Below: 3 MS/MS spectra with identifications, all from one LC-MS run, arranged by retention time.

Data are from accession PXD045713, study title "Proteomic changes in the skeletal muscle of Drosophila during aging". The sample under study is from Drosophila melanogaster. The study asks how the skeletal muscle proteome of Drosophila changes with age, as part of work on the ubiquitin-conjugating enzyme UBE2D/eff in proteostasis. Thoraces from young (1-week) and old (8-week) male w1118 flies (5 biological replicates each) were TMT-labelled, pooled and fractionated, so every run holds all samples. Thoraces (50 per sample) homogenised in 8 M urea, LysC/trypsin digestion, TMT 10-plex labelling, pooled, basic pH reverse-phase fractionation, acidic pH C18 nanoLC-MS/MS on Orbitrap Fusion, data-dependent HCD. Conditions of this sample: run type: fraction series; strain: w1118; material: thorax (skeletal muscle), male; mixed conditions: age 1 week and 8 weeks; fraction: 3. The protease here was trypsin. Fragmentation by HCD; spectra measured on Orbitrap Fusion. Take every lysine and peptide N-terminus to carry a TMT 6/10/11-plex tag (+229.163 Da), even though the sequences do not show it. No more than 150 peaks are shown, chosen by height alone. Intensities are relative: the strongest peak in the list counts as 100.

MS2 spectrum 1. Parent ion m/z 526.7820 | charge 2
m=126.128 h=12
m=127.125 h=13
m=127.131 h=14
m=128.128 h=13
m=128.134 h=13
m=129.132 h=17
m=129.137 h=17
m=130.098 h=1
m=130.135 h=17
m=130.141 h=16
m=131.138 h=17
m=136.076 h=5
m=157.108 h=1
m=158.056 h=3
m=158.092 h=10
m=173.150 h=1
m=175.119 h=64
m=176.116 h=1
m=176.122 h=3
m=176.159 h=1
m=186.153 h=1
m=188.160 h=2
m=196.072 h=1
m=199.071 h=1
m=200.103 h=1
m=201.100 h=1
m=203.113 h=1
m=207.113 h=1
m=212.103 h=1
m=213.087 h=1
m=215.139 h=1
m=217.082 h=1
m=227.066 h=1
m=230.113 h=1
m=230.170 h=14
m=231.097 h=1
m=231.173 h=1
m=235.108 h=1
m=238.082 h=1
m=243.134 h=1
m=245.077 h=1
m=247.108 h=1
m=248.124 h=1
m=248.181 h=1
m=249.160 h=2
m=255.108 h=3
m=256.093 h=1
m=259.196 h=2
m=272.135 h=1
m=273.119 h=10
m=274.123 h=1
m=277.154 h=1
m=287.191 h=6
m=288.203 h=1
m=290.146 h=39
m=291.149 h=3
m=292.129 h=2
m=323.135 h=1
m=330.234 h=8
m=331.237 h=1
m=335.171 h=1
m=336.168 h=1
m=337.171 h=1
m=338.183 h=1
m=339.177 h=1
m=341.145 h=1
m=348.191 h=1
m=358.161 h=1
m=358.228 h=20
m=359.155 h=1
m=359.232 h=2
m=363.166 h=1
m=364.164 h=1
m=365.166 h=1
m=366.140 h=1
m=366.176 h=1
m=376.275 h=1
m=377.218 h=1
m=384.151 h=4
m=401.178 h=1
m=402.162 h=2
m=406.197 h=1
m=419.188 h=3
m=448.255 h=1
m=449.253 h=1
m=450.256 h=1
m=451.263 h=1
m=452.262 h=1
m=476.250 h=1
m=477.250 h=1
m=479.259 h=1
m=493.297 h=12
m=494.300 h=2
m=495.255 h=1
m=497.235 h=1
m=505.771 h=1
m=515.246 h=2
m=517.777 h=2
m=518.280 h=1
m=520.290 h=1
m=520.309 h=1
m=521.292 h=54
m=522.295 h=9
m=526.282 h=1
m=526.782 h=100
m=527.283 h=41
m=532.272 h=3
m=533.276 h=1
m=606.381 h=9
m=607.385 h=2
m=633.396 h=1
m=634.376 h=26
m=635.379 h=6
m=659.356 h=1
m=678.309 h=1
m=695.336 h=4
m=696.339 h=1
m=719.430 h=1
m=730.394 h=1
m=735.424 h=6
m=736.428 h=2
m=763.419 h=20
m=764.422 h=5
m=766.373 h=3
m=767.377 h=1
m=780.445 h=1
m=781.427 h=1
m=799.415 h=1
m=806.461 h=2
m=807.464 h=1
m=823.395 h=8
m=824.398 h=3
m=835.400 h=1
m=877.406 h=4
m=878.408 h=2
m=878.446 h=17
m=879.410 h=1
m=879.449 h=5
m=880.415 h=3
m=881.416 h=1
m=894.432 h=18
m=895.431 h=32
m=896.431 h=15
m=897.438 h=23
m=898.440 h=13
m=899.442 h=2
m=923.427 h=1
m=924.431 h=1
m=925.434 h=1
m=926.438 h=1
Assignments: 175.119 [y1 +R], 290.146 [y2 +D], 419.188 [y3 +E], 532.272 [y4 +I], 695.336 [y5 +Y], 766.373 [y6 +A], 287.191 [b1 +G], 358.228 [b2 +A], 521.292 [b3 +Y], 634.376 [b4 +I], 763.419 [b5 +E], 878.446 [b6 +D], 157.108 [y1-H2O], 158.092 [y1-NH3], 272.135 [y2-H2O], 273.119 [y2-NH3], 401.178 [y3-H2O], 402.162 [y3-NH3], 515.246 [y4-NH3], 678.309 [y5-NH3], 259.196 [a1], 330.234 [a2], 493.297 [a3], 606.381 [a4], 735.424 [a5], 517.777 [prec-H2O 2+], 526.782 [prec 2+], 207.113 [AY-CO internal], 215.139 [IE-CO internal], 217.082 [ED-CO internal], 227.066 [ED-H2O internal], 235.108 [AY internal], 243.134 [IE internal], 245.077 [ED internal], 249.160 [YI-CO internal], 277.154 [YI internal], 348.191 [AYI internal], 358.161 [IED internal], 406.197 [YIE internal], 136.076 [Imm-Y], 230.170 [intact tag], 126.128 [tag reporter], 127.125 [tag reporter], 127.131 [tag reporter], 128.128 [tag reporter], 128.134 [tag reporter], 129.132 [tag reporter], 129.137 [tag reporter], 130.135 [tag reporter], 130.141 [tag reporter], 131.138 [tag reporter], 176.122 [y1 M+1], 231.173 [intact tag M+1], 274.123 [y2-NH3 M+1], 291.149 [y2 M+1], 331.237 [a2 M+1], 359.232 [b2 M+1], 494.300 [a3 M+1], 518.280 [prec-H2O 2+ M+1], 522.295 [b3 M+1], 527.283 [prec 2+ M+1], 533.276 [y4 M+1], 607.385 [a4 M+1], 635.379 [b4 M+1], 696.339 [y5 M+1], 736.428 [a5 M+1], 764.422 [b5 M+1], 767.377 [y6 M+1], 879.449 [b6 M+1]
Sequences that fit:
- GAYIEDR: high

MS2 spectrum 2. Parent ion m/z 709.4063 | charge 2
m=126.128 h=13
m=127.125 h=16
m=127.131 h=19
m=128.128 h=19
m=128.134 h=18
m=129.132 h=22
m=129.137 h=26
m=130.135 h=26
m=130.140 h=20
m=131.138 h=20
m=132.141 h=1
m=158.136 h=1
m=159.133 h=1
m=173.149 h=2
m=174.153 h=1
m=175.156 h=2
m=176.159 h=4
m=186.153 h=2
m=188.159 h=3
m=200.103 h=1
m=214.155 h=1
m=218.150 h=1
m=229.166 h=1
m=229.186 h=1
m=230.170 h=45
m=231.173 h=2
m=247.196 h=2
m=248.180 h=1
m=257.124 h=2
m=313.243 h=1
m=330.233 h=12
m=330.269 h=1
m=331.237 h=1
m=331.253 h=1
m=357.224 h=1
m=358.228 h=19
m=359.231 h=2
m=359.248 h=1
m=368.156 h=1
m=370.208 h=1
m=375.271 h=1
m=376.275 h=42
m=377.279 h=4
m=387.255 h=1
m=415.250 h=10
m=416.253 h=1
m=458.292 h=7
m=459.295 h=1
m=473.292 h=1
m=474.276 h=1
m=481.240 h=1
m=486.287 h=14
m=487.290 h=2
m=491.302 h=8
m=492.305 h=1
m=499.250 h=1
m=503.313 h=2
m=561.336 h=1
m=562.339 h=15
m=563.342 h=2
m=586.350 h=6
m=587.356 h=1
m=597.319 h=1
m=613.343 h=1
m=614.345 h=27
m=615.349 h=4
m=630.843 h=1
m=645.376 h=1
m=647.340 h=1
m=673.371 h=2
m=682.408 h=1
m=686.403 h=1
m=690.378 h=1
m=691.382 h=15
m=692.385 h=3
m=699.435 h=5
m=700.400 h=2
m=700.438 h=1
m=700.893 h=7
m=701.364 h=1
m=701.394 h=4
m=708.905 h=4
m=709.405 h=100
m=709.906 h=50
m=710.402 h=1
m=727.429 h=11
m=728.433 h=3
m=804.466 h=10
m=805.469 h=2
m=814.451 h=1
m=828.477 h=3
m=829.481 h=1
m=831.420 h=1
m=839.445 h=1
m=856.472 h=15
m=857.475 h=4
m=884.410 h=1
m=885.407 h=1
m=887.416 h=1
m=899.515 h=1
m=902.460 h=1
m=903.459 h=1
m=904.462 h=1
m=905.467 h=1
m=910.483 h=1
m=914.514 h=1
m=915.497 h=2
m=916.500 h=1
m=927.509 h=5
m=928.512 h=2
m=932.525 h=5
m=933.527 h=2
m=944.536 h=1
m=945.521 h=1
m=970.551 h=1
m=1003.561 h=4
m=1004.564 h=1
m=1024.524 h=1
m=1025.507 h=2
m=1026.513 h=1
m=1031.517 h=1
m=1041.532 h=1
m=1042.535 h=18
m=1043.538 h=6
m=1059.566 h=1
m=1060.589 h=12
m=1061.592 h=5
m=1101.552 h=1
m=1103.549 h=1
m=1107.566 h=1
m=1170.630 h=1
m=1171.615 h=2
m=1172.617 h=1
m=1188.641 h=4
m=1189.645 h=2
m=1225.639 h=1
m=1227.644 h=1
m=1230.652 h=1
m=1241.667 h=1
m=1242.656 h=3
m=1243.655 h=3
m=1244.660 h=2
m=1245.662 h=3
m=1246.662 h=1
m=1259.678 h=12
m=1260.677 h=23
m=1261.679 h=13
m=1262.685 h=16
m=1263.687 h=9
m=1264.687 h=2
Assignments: 376.275 [y1 +K], 491.302 [y2 +D], 562.339 [y3 +A], 691.382 [y4 +E], 804.466 [y5 +I], 932.525 [y6 +Q], 1003.561 [y7 +A], 1060.589 [y8 +G], 358.228 [b1 +Q], 415.250 [b2 +G], 486.287 [b3 +A], 614.345 [b4 +Q], 727.429 [b5 +I], 856.472 [b6 +E], 927.509 [b7 +A], 1042.535 [b8 +D], 359.248 [y1-NH3], 473.292 [y2-H2O], 474.276 [y2-NH3], 673.371 [y4-H2O], 914.514 [y6-H2O], 915.497 [y6-NH3], 597.319 [b4-NH3], 839.445 [b6-NH3], 910.483 [b7-NH3], 1024.524 [b8-H2O], 1025.507 [b8-NH3], 330.233 [a1], 387.255 [a2], 458.292 [a3], 586.350 [a4], 699.435 [a5], 828.477 [a6], 899.515 [a7], 700.400 [prec-H2O 2+], 700.893 [prec-NH3 2+], 709.405 [prec 2+], 200.103 [AQ internal], 257.124 [GAQ internal], 370.208 [GAQI internal], 230.170 [intact tag], 126.128 [tag reporter], 127.125 [tag reporter], 127.131 [tag reporter], 128.128 [tag reporter], 128.134 [tag reporter], 129.132 [tag reporter], 129.137 [tag reporter], 130.135 [tag reporter], 130.140 [tag reporter], 131.138 [tag reporter], 132.141 [tag reporter M+1], 231.173 [intact tag M+1], 331.237 [a1 M+1], 359.231 [b1 M+1], 377.279 [y1 M+1], 416.253 [b2 M+1], 459.295 [a3 M+1], 487.290 [b3 M+1], 492.305 [y2 M+1], 563.342 [y3 M+1], 587.356 [a4 M+1], 615.349 [b4 M+1], 692.385 [y4 M+1], 700.438 [a5 M+1], 701.394 [prec-NH3 2+ M+1], 709.906 [prec 2+ M+1], 710.402 [prec 2+ M+2], 728.433 [b5 M+1], 805.469 [y5 M+1], 829.481 [a6 M+1], 857.475 [b6 M+1], 916.500 [y6-NH3 M+1], 928.512 [b7 M+1], 933.527 [y6 M+1], 1004.564 [y7 M+1], 1026.513 [b8-NH3 M+1], 1043.538 [b8 M+1], 1061.592 [y8 M+1]
Sequences that fit:
- QGAQIEADK: high

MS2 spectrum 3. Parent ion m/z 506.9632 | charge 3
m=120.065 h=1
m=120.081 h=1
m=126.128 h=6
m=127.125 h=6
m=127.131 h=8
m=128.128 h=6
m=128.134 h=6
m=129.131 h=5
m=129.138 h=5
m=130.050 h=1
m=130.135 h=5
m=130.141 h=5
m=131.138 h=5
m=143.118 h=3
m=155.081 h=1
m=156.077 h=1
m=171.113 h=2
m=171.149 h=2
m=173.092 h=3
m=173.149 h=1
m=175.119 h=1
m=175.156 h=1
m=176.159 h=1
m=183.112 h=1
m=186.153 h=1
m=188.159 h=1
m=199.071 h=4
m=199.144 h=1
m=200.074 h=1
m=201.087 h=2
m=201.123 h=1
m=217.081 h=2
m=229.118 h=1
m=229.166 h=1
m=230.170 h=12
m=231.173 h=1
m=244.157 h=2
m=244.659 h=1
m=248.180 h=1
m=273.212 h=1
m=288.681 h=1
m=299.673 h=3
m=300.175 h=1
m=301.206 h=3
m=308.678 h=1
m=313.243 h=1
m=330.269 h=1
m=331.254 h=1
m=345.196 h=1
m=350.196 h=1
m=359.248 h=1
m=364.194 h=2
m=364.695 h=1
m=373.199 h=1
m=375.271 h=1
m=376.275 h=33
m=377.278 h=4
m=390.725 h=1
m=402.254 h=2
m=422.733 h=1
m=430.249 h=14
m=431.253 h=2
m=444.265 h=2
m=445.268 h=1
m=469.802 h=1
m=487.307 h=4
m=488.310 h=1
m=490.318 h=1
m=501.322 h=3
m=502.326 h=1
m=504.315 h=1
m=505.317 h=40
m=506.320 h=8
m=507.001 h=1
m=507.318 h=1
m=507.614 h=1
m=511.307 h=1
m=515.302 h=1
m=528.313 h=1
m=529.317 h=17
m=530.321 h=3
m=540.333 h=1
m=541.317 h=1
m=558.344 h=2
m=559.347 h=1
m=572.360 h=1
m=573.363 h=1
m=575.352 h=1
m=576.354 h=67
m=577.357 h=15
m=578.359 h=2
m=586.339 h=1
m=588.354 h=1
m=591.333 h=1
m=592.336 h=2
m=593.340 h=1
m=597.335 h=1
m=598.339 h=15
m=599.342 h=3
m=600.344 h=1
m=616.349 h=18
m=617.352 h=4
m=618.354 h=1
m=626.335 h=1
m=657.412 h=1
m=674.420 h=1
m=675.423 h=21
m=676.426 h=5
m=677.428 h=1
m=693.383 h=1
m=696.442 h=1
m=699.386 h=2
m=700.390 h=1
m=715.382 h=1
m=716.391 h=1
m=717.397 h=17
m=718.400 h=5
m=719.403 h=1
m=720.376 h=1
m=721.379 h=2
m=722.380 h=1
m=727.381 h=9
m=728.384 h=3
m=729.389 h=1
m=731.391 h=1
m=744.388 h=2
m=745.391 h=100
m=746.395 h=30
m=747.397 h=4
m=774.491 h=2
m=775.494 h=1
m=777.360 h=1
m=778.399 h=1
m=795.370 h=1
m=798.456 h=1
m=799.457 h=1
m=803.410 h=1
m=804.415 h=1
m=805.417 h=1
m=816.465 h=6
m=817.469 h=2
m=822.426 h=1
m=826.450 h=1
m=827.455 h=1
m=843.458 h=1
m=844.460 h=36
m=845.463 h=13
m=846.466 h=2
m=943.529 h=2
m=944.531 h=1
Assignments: 376.275 [y1 +K], 505.317 [y2 +E], 576.354 [y3 +A], 288.681 [y3 2+], 675.423 [y4 +V], 774.491 [y5 +V], 301.206 [b1 +A], 430.249 [b2 +E], 529.317 [b3 +V], 616.349 [b4 +S], 745.391 [b5 +E], 844.460 [b6 +V], 943.529 [b7 +V], 359.248 [y1-NH3], 487.307 [y2-H2O], 244.157 [y2-H2O 2+], 558.344 [y3-H2O], 657.412 [y4-H2O], 511.307 [b3-H2O], 598.339 [b4-H2O], 727.381 [b5-H2O], 826.450 [b6-H2O], 273.212 [a1], 402.254 [a2], 501.322 [a3], 588.354 [a4], 717.397 [a5], 816.465 [a6], 143.118 [VA-CO internal], 171.113 [VA internal], 171.149 [VV-CO internal], 173.092 [AE-CO internal], 199.071 [SE-H2O internal], 199.144 [VV internal], 201.087 [AE internal], 201.123 [EV-CO internal], 217.081 [SE internal], 229.118 [EV internal], 230.170 [intact tag], 126.128 [tag reporter], 127.125 [tag reporter], 127.131 [tag reporter], 128.128 [tag reporter], 128.134 [tag reporter], 129.131 [tag reporter], 129.138 [tag reporter], 130.135 [tag reporter], 130.141 [tag reporter], 131.138 [tag reporter], 200.074 [SE-H2O internal M+1], 231.173 [intact tag M+1], 244.659 [y2-H2O 2+ M+1], 377.278 [y1 M+1], 431.253 [b2 M+1], 488.310 [y2-H2O M+1], 502.326 [a3 M+1], 506.320 [y2 M+1], 530.321 [b3 M+1], 559.347 [y3-H2O M+1], 577.357 [y3 M+1], 578.359 [y3 M+2], 599.342 [b4-H2O M+1], 600.344 [b4-H2O M+2], 617.352 [b4 M+1], 618.354 [b4 M+2], 676.426 [y4 M+1], 677.428 [y4 M+2], 718.400 [a5 M+1], 719.403 [a5 M+2], 728.384 [b5-H2O M+1], 729.389 [b5-H2O M+2], 746.395 [b5 M+1], 747.397 [b5 M+2], 775.494 [y5 M+1], 817.469 [a6 M+1], 827.455 [b6-H2O M+1], 845.463 [b6 M+1], 846.466 [b6 M+2], 944.531 [b7 M+1]
Sequences that fit:
- AEVSEVVAEK: high